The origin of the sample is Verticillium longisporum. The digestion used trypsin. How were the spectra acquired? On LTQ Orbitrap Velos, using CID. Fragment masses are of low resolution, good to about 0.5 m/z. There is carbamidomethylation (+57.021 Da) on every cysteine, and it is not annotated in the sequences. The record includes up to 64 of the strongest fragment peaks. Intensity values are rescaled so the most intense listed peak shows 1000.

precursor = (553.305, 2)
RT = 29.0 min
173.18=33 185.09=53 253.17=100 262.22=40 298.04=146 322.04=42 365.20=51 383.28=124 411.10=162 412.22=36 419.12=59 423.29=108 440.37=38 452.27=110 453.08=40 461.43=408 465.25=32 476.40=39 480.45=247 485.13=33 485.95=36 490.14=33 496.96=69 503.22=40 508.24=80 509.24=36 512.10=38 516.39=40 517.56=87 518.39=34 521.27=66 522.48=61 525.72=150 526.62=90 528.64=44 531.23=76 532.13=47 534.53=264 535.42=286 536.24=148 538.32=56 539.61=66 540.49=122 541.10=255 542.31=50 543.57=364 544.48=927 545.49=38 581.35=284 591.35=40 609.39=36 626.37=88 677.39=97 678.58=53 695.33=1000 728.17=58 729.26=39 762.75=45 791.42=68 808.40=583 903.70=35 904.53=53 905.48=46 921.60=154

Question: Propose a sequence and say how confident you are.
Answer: LAIINTGTM[+15.9949]R
ID confidence: high, 99%

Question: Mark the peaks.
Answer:
  423.29 y(3)
  480.45 y(4)
  581.35 y(5)
  695.33 y(6)
  808.40 y(7)
  921.60 y(8)
  461.43 y(8)^2
  185.09 b(2)
  298.04 b(3)
  411.10 b(4)
  626.37 b(6)
  677.39 y(6)-H2O
  791.42 y(7)-NH3
  904.53 y(8)-NH3
  452.27 y(8)-H2O^2
  609.39 b(6)-NH3
  383.28 a(4)
  544.48 p-H2O^2
  412.22 b(4) M+1
  678.58 y(6)-H2O M+1